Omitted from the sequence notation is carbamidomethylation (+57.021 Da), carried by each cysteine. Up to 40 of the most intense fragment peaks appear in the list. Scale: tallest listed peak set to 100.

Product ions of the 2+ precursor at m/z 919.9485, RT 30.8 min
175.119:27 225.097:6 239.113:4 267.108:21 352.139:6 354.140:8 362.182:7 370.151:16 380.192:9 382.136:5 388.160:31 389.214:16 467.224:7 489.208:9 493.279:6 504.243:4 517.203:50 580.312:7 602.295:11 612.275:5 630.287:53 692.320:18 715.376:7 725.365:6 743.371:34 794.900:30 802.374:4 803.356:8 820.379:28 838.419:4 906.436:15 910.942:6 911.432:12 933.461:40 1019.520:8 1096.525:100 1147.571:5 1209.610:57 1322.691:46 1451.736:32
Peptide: YSHELIYIQSTDVDR
Reliability: almost certain
Close rivals: none
Mods: none; Precursor mass error: -1.2 ppm; Share of listed intensity explained: 98%; Backbone bonds with an ion: 12 of 14; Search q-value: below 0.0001; Protein: acid phosphatase (NEZAVI_LOCUS8492, A0A9P0MQG2); Residues: 99-113; Precursor neutral mass: 1837.882 Da
What each peak is: 175.119 = y1; 225.097 = internal-SH; 239.113 = internal-HE-CO; 267.108 = internal-HE; 354.140 = internal-SHE; 362.182 = internal-HEL-H2O; 370.151 = b3-H2O; 380.192 = internal-HEL; 388.160 = b3; 389.214 = y3; 467.224 = internal-SHEL; 489.208 = a4; 493.279 = internal-HELI; 504.243 = y4; 517.203 = b4; 602.295 = a5; 612.275 = b5-H2O; 630.287 = b5; 692.320 = y6; 715.376 = a6; 725.365 = b6-H2O; 743.371 = b6; 794.900 = y13²⁺; 802.374 = y7-H2O; 803.356 = y7-NH3; 820.379 = y7; 838.419 = y14²⁺; 906.436 = b7; 910.942 = prec-H2O²⁺; 911.432 = prec-NH3²⁺; 933.461 = y8; 1019.520 = b8; 1096.525 = y9; 1147.571 = b9; 1209.610 = y10; 1322.691 = y11; 1451.736 = y12

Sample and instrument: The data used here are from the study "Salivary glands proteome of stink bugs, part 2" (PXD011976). organism=Nezara viridula. Sample details: material: salivary glands; sex and stage: mature female; extract: soluble protein extract, trypsin digest. The protease used was trypsin. The instrument used was Q Exactive Plus.